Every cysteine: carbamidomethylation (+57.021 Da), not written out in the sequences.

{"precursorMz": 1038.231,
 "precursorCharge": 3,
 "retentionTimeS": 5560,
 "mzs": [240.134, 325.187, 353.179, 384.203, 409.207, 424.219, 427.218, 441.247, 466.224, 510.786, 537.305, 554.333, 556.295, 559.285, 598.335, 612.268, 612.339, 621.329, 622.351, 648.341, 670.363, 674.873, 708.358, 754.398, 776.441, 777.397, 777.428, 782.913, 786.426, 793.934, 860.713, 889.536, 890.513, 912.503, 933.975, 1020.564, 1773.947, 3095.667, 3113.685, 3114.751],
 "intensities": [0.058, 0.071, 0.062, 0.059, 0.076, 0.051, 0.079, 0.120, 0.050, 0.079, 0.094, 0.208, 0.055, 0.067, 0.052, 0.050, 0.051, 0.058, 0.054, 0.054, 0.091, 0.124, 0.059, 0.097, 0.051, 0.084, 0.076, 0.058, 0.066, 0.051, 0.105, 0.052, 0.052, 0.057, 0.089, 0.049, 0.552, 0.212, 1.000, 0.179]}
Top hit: QLQAIMQKGELVPLDTVLDMIKDAMIAK
Probability correct: 0.60
Lower-ranked matches: something else 0.40
Fragment matches: 424.219 -> b4-NH3 | 427.218 -> internal PLDT | 441.247 -> b4 | 510.786 -> y9++ | 537.305 -> b5-NH3 | 554.333 -> b5 | 648.341 -> y6 | 776.441 -> y7 | 1020.564 -> y9 | 1773.947 -> y16

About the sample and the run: The study characterises the host–parasite interface between Ligula intestinalis plerocercoids and their fish host, the common bream. Proteomes of tegumental washes from the parasite surface and of body cavity washes from infected and uninfected bream were compared, with each sample run in duplicate. Sample conditions: extract: PBS wash with protease inhibitors. Digestion of the proteins employed trypsin. Which instrument? timsTOF Pro.